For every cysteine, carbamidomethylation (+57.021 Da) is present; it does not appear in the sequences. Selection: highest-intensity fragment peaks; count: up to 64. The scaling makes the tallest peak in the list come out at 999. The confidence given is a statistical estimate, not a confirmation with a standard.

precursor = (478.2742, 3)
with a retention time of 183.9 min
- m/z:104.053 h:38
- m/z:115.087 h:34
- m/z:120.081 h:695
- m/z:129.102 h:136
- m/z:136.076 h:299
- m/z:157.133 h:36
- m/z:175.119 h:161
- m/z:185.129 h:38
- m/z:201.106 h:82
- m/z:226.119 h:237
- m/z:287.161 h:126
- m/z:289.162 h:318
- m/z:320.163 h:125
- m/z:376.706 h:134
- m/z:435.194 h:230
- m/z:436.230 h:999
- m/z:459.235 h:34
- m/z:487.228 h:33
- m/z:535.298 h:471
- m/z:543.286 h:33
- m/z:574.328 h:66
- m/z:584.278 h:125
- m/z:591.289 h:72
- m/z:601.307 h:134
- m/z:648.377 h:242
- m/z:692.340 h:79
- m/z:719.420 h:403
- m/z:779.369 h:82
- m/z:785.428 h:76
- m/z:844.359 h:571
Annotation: 175.119 is y1 +R, 289.162 is y3 +GG, 436.230 is y4 +F, 535.298 is y5 +V, 648.377 is y6 +L, 719.420 is y7 +A, 601.307 is b5, 785.428 is b7 +IA, 584.278 is b5-NH3, 157.133 is IA-CO internal, 185.129 is IA internal, 104.053 is M immonium, 120.081 is F immonium
Peptide call: MKQNVIALVFGGR 99%
Mods: none | Precursor error: -0.9 ppm | Explained intensity: 61% | Bonds covered: 7 of 12 | Protein match: D-alanine--D-alanine ligase A (ddlA, Q88EV6) | Protein positions: 1-13 | Neutral mass: 1431.801 Da

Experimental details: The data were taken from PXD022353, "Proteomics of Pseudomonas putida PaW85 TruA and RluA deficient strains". The sample comes from Pseudomonas putida KT2440. Experimental condition: strain: PaW85 (KT2440 isogenic); material: whole cells; genotype: truA deletion; medium: M9 glucose + casamino acids; time: mid-log phase. Cleavage enzyme: trypsin. Instrument = LTQ Orbitrap XL.